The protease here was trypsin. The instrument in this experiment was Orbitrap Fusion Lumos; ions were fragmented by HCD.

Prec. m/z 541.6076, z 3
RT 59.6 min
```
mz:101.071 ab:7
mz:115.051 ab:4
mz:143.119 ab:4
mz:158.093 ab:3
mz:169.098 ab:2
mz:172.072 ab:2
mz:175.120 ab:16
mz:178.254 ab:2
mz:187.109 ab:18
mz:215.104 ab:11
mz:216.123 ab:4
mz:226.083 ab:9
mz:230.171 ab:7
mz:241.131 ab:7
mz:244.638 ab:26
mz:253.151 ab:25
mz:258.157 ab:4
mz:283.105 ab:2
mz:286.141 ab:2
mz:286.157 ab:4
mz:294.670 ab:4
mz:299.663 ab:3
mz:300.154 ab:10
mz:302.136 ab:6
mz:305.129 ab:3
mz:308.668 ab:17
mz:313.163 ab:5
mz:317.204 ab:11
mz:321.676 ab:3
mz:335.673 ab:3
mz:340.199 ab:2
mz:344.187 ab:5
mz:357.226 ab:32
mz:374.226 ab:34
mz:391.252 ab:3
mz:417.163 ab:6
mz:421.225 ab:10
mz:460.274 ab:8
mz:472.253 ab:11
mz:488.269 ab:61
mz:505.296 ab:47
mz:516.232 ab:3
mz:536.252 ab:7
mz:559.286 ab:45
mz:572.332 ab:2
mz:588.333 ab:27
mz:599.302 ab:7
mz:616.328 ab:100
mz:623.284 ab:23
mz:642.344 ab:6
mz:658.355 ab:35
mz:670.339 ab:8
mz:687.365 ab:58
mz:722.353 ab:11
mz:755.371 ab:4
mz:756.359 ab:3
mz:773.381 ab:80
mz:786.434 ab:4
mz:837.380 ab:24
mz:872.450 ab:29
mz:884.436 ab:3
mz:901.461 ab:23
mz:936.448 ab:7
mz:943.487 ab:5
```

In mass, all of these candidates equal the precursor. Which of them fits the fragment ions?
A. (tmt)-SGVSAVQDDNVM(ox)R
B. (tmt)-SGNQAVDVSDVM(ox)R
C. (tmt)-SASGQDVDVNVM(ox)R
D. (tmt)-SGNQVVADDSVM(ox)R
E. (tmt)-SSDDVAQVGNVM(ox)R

B = (tmt)-SGNQAVDVSDVM(ox)R. Count the b and y ions that match: 4 for A, 14 for B, 3 for C, 7 for D and 3 for E.

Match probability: 99%
Labelled peaks: 101.071 [imm Q]; 158.093 [y1-NH3+]; 169.098 [int VS-H2O]; 172.072 [int GN]; 175.120 [y1+]; 187.109 [int VS]; 215.104 [int VD]; 230.171 [whole tag]; 258.157 [y2-CH4SO+]; 286.141 [int AVD]; 302.136 [int DVS]; 305.129 [y2-NH3+]; 317.204 [b1+]; 357.226 [y3-CH4SO+]; 374.226 [b2+]; 417.163 [int DVSD]; 421.225 [y3+]; 460.274 [a3+]; 472.253 [y4-CH4SO+]; 488.269 [b3+]; 536.252 [y4+]; 559.286 [y5-CH4SO+]; 588.333 [a4+]; 599.302 [b4-NH3+]; 616.328 [b4+]; 623.284 [y5+]; 658.355 [y6-CH4SO+]; 670.339 [b5-NH3+]; 687.365 [b5+]; 722.353 [y6+]; 773.381 [y7-CH4SO+]; 786.434 [b6+]; 837.380 [y7+]; 872.450 [y8-CH4SO+]; 884.436 [b7-NH3+]; 901.461 [b7+]; 936.448 [y8+]; 943.487 [y9-CH4SO+]